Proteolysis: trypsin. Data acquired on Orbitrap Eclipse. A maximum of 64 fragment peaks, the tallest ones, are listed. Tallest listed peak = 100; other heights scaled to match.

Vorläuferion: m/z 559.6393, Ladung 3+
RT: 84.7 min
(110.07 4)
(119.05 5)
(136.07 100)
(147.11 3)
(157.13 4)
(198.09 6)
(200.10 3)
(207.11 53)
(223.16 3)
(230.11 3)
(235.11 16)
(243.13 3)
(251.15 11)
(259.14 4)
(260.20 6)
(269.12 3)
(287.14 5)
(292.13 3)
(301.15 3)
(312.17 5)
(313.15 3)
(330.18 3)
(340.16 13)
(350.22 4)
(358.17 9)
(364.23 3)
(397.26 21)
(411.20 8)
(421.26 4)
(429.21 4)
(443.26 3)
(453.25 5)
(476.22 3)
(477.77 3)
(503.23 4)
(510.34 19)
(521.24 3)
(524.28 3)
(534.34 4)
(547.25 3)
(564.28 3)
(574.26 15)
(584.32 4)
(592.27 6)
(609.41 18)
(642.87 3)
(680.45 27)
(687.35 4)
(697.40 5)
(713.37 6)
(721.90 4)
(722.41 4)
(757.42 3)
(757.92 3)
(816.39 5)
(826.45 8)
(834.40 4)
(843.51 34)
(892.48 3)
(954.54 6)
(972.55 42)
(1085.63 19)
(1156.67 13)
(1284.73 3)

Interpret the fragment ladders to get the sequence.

Precursor neutral mass is 1675.896 Da (m/z 559.6393, charge state 3+).

y ladder, read from the C-terminal end, beginning with water plus a proton (19.018):
y1 147.11: +128.09 = K
y2 260.20: +113.09 = L/I
y3 397.26: +137.06 = H
y4 510.34: +113.08 = L/I
y5 609.41: +99.07 = V
y6 680.45: +71.04 = A
y7 843.51: +163.06 = Y
y8 972.55: +129.04 = E
y9 1085.63: +113.08 = L/I
y10 1156.67: +71.04 = A
y? 1284.73: +128.06 = possibly Q, or A + G (order not shown)
The last y ion falls 392.17 short of MH+, which corresponds to a stretch that the mass alone does not identify

b ladder, read from the N-terminal end, beginning with a proton (1.007):
b2 235.11: +234.10 = possibly A + Y, or F + S, or H + P (order not shown)
b3 292.13: +57.02 = G
b? 521.24: +229.11 = possibly Q + T (order not shown)
b? 592.27: +71.03 = A
b? 834.40: +242.13 = possibly E + L/I, or K + N (order not shown)

Joining the ladders at b 292.13 and y 1284.73: 101.05 = T

Sequence with mass gaps: <gap 234.10>GT<gap 128.06>ALEYAVLHLK. Each L may be isoleucine.

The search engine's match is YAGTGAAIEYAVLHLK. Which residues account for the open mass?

- YA: calculated 234.100, observed 234.10
- GA: calculated 128.059, observed 128.06
Calculated mass 1675.893 Da; observed 1675.896 Da.

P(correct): 0.99
Labelled peaks:
ion	m/z
imm H	110.07
imm Y	136.07
y1	147.11
int(GAA)	200.10
a2	207.11
int(LH-CO)	223.16
int(AGT)	230.11
b2	235.11
int(IE)	243.13
int(LH)	251.15
y2	260.20
int(AGTG)	287.14
b3	292.13
int(TGAA)	301.15
int(VLH)	350.22
int(LHL)	364.23
y3	397.26
int(AVLH)	421.26
y8-H2O 2+	477.77
b6-H2O	503.23
y4	510.34
b6	521.24
a7	564.28
b7-H2O	574.26
b7	592.27
y5	609.41
y12 2+	642.87
y6	680.45
b8-H2O	687.35
y14 2+	721.90
y14 2+ isotope	722.41
y15 2+	757.42
y15 2+ isotope	757.92
b9-H2O	816.39
b9	834.40
y7	843.51
y8-H2O	954.54
y8	972.55
y9	1085.63
y10	1156.67
y12	1284.73